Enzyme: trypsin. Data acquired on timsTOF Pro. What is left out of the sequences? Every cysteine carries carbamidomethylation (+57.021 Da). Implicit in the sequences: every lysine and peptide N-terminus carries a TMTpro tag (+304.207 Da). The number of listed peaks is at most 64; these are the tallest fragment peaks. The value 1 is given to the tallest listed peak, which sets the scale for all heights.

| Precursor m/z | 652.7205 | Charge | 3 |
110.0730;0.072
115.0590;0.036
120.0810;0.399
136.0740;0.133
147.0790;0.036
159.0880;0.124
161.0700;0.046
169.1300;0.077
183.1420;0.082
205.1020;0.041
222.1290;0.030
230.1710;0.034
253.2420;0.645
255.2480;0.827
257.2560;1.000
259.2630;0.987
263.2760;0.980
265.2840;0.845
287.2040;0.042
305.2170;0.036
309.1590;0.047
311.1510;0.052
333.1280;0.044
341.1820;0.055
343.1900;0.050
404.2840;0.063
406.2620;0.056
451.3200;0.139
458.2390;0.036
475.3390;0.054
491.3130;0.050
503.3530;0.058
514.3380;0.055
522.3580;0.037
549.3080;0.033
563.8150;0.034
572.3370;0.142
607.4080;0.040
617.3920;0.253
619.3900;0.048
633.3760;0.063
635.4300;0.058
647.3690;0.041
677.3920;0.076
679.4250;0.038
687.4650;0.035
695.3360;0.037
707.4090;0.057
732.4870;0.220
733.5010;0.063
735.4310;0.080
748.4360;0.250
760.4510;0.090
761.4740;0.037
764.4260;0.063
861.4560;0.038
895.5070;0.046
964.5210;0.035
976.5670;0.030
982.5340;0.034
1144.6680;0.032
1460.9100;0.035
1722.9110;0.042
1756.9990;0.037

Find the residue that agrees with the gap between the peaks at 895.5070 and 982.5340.
Gap 87.0270: serine (S), residue mass 87.0320.

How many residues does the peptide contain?
Its length is 12 residues.

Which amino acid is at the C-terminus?
Lysine, symbol K.

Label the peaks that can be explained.
mz,ion
451.3200,y1
522.3580,y2
732.4870,y4
404.2840,b1
503.3530,b2
617.3920,b3
748.4360,b4
895.5070,b5
982.5340,b6
964.5210,b6-18
120.0810,imm F
305.2170,tag ion

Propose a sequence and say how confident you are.
VVNMFSELPLAK, 99%

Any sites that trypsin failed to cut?
The peptide contains none.

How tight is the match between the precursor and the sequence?
m/z calculated: 652.7210. Resulting error: -0.7 ppm.

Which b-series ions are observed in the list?
b1, b2, b3, b4, b5 and b6.

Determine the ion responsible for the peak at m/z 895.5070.
m/z 895.5070 is b5: the first 5 residues (VVNMF), charge 1+.